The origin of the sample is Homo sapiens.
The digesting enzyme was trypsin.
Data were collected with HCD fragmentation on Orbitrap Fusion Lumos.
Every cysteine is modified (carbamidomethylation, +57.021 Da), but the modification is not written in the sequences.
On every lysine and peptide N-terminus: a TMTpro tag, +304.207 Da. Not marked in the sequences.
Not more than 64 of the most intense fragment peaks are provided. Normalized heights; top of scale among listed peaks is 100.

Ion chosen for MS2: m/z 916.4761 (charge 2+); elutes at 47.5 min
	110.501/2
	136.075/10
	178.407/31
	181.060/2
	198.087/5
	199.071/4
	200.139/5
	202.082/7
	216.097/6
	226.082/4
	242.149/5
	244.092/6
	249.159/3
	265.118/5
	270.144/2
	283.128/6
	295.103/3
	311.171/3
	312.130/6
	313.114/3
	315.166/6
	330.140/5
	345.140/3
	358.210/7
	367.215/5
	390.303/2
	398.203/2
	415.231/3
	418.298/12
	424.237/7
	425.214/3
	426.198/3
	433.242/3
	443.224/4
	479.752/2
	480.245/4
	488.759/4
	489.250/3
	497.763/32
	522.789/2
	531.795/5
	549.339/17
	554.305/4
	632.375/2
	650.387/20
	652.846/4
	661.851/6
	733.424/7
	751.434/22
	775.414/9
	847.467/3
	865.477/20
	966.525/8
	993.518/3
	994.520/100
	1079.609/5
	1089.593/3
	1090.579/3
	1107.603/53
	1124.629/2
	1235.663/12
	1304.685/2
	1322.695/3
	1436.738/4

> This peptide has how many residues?
Residues: 13.

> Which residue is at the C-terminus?
Threonine, symbol T.

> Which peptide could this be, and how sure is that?
LMTTNEIQSNIYT (99%)

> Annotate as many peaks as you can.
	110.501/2 unassigned
	136.075/10 Y immonium
	178.407/31 unassigned
	181.060/2 unassigned
	198.087/5 internal TN-H2O
	199.071/4 unassigned
	200.139/5 unassigned
	202.082/7 internal SN
	216.097/6 internal TN
	226.082/4 internal NE-H2O
	242.149/5 internal IQ
	244.092/6 internal NE
	249.159/3 unassigned
	265.118/5 y2-H2O
	270.144/2 unassigned
	283.128/6 y2
	295.103/3 unassigned
	311.171/3 unassigned
	312.130/6 internal QSN-H2O
	313.114/3 unassigned
	315.166/6 internal SNI
	330.140/5 internal QSN
	345.140/3 internal TNE
	358.210/7 unassigned
	367.215/5 unassigned
	390.303/2 a1
	398.203/2 unassigned
	415.231/3 unassigned
	418.298/12 b1
	424.237/7 unassigned
	425.214/3 unassigned
	426.198/3 unassigned
	433.242/3 unassigned
	443.224/4 internal IQSN
	479.752/2 unassigned
	480.245/4 unassigned
	488.759/4 unassigned
	489.250/3 unassigned
	497.763/32 unassigned
	522.789/2 unassigned
	531.795/5 unassigned
	549.339/17 b2
	554.305/4 unassigned
	632.375/2 b3-H2O
	650.387/20 b3
	652.846/4 unassigned
	661.851/6 unassigned
	733.424/7 b4-H2O
	751.434/22 b4
	775.414/9 unassigned
	847.467/3 b5-H2O
	865.477/20 b5
	966.525/8 a6
	993.518/3 unassigned
	994.520/100 b6
	1079.609/5 a7
	1089.593/3 b7-H2O
	1090.579/3 b7-NH3
	1107.603/53 b7
	1124.629/2 unassigned
	1235.663/12 b8
	1304.685/2 b9-H2O
	1322.695/3 b9
	1436.738/4 b10